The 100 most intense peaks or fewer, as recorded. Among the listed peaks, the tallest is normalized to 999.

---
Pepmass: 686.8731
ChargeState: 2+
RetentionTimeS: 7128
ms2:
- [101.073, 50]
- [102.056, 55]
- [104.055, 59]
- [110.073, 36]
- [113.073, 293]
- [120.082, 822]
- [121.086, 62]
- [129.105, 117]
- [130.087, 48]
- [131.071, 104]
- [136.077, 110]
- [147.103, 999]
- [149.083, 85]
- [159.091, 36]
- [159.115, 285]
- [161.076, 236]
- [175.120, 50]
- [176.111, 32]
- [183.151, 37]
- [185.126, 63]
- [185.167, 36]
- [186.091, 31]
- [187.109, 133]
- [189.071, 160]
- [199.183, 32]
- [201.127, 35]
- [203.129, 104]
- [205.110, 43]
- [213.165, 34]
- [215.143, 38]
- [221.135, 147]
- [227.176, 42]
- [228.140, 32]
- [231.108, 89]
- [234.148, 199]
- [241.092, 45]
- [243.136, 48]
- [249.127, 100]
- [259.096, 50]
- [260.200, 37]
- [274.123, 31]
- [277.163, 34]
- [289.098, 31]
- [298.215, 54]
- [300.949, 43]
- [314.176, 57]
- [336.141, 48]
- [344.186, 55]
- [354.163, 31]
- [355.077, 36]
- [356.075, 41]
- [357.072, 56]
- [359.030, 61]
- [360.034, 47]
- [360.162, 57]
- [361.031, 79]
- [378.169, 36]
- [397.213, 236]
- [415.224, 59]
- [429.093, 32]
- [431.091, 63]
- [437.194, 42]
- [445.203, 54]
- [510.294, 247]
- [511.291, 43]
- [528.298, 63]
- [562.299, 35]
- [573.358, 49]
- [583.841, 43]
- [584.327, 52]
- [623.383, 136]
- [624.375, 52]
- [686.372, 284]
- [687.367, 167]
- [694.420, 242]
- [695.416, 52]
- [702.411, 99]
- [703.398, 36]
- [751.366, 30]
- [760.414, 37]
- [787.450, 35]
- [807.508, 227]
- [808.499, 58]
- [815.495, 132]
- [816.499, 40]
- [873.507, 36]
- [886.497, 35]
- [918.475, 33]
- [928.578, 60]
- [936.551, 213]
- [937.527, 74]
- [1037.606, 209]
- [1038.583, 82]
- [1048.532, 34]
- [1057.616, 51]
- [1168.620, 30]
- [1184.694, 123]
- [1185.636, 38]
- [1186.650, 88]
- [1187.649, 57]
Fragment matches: 234.148 (y2 +SK) | 397.213 (y3 +Y) | 510.294 (y4 +L) | 623.383 (y5 +I) | 694.420 (y6 +A) | 807.508 (y7 +L) | 936.551 (y8 +E) | 1037.606 (y9 +T) | 189.071 (b2 +GM) | 336.141 (b3 +F) | 437.194 (b4 +T) | 129.105 (y1-H2O) | 130.087 (y1-NH3) | 583.841 (y10-H2O++) | 584.327 (y10-NH3++) | 161.076 (a2) | 298.215 (internal-LAI) | 314.176 (internal-ELA) | 344.186 (internal-TEL) | 360.162 (internal-FTE-H2O) | 378.169 (internal-FTE) | 415.224 (internal-TELA) | 102.056 (imm(E)) | 104.055 (imm(M)) | 120.082 (imm(F)) | 136.077 (imm(Y)) | 121.086 (imm(F) isotope)
Peptide candidates:
- GMFTELAILYSK - 99%
Modifications: none
Elemental formula: C64H101N13O18S
Theoretical neutral mass: 1371.7108 Da
Precursor mass error: +15.2 ppm
Matched intensity: 40%
Bonds covered: 9 of 11
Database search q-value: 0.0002
Specificity: one end was not made by the enzyme

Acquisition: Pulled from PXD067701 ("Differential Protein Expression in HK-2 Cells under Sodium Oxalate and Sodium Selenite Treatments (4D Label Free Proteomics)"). Taxon: Homo sapiens. Sample details: strain: HK-2; material: cells. The protein sample was treated with trypsin for digestion. Precursors were fragmented using HCD; instrument: Q Exactive.